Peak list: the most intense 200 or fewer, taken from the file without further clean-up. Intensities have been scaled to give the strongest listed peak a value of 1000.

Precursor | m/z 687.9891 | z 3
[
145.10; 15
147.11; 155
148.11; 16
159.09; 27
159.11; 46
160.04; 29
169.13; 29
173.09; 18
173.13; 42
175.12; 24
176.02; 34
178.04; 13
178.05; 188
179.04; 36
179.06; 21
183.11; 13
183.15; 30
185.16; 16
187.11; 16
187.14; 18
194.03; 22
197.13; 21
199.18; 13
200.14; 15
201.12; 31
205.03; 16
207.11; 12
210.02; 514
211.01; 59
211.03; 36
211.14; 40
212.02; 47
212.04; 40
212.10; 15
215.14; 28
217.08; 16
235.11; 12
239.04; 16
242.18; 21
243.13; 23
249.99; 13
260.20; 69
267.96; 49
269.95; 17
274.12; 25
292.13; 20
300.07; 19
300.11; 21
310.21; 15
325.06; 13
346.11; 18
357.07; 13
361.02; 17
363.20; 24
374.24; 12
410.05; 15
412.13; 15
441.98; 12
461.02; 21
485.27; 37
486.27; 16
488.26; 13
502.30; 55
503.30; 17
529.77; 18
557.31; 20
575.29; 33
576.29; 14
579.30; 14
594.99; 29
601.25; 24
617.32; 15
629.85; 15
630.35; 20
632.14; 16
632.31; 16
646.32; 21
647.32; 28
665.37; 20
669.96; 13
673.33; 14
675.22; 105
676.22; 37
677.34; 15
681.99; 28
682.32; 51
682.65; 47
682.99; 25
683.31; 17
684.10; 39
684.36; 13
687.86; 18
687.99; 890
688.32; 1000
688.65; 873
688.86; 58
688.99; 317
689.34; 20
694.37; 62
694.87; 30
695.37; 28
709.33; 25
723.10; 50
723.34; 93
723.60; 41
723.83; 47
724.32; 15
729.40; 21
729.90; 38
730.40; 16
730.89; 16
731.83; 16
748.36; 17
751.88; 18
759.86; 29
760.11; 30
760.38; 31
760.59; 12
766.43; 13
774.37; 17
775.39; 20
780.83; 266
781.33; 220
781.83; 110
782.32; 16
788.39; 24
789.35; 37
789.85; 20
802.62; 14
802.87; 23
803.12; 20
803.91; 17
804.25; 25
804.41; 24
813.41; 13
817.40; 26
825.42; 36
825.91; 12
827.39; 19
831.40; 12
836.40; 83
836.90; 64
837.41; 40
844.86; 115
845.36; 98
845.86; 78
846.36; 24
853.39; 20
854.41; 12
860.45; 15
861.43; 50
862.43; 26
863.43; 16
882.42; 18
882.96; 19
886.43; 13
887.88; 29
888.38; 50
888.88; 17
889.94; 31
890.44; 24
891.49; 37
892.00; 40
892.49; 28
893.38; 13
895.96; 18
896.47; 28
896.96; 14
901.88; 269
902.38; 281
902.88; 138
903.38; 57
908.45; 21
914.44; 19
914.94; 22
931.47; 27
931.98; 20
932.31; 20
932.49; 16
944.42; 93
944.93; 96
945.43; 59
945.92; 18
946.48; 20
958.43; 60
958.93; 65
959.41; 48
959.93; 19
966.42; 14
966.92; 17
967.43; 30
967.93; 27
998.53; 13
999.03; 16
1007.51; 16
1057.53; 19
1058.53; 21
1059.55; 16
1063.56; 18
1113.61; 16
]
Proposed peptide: C[+39.9949]REMDEQIRLMDQNLK
Reliability: favoured
Alternatives: none close
Precursor neutral mass: 2060.945 Da
Annotation:
ion	m/z
y(1)	147.11
y(1) iso1	148.11
y(2)-H2O	242.18
y(2)	260.20
b(2)	300.11
y(3)	374.24
b(3)-NH3	412.13
y(4)-NH3	485.27
y(4)-NH3 iso1	486.27
y(4)	502.30
y(4) iso1	503.30
y(9)-NH3^2	557.31
b(9)^2	601.25
y(5)	617.32
y(10)^2	629.85
y(10)^2 iso1	630.35
b(5)	675.22
b(5) iso1	676.22
prec-H2O^3	681.99
prec-NH3^3	682.32
prec-NH3^3 iso1	682.65
prec^3	687.99
prec^3 iso1	688.32
prec^3 iso2	688.65
prec^3 iso3	688.99
y(11)^2	694.37
y(11)^2 iso1	694.87
y(11)^2 iso2	695.37
y(6)	748.36
y(12)^2	751.88
b(12)^2	780.83
b(12)^2 iso1	781.33
b(12)^2 iso2	781.83
b(6)	804.25
y(13)^2	817.40
b(13)^2	844.86
b(13)^2 iso1	845.36
b(13)^2 iso2	845.86
b(13)^2 iso3	846.36
b(14)^2	901.88
b(14)^2 iso1	902.38
b(14)^2 iso2	902.88
b(14)^2 iso3	903.38
b(15)^2	958.43
b(15)^2 iso1	958.93
y(9)-NH3	1113.61

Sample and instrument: Species in the dataset: Homo sapiens and Mus musculus. Digestion protease: trypsin. Spectrometer: Q Exactive.